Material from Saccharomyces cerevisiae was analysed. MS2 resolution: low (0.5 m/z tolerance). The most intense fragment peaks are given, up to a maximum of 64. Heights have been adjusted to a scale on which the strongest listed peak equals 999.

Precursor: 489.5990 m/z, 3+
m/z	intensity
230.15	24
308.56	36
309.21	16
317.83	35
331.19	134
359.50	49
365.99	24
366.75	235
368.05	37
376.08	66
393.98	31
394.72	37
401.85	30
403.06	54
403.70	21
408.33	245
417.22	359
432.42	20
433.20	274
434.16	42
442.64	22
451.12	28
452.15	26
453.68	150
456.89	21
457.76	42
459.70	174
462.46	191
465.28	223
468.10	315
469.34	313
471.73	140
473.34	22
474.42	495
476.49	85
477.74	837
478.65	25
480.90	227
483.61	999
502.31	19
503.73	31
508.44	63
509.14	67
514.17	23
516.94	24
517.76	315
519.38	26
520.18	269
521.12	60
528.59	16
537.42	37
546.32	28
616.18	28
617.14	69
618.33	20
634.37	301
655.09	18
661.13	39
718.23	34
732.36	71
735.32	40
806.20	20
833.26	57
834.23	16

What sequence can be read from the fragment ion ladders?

Precursor neutral mass is 1465.775 Da (m/z 489.5990, charge state 3+).

y fragments, read from the C-terminus, starting with one water and one proton (19.018):
y1 376.08: +357.06 = K(+229.16)
y2 433.20: +57.12 = G
y3 520.18: +86.98 = S
y4 634.37: +114.19 = N
y5 735.32: +100.95 = T
MH+ - last y ion: 731.46 = a gap, left open

We read the b series from the N-terminus, starting from a proton (1.007):
b2 514.17: +513.16 = possibly F + H, or H + M(+15.99), or Q + R, after taking off the terminal +229.16
b3 661.13: +146.96 = a gap consistent with F, or M(+15.99)
b4 732.36: +71.23 = A
b5 833.26: +100.90 = T

Putting the steps together: [513.16][146.96]ATNSGK[TMT6plex]. This is not a full sequence.

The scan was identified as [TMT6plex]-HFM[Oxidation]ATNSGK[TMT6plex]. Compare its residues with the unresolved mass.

[TMT6plex]-HF accounts for the 513.16 gap (calc. 513.290).
M[Oxidation] accounts for the 146.96 gap (calc. 147.035).
Peptide mass: 1465.775 Da (calculated).

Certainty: confident
Peak annotations: 483.61 [prec-H2O+++], 477.74 [y7++], 474.42 [b6++], 417.22 [b5++], 517.76 [b7++], 634.37 [y4], 433.20 [y2], 520.18 [y3], 408.33 [b5-H2O++], 366.75 [b4++], 465.28 [b6-H2O++], 331.19 [b3++], 732.36 [b4], 376.08 [y1], 521.12 [y3 13C], 833.26 [b5], 434.16 [y2 13C], 735.32 [y5], 661.13 [b3], 546.32 [b8++], 514.17 [b2], 403.70 [y6++], 834.23 [b5 13C]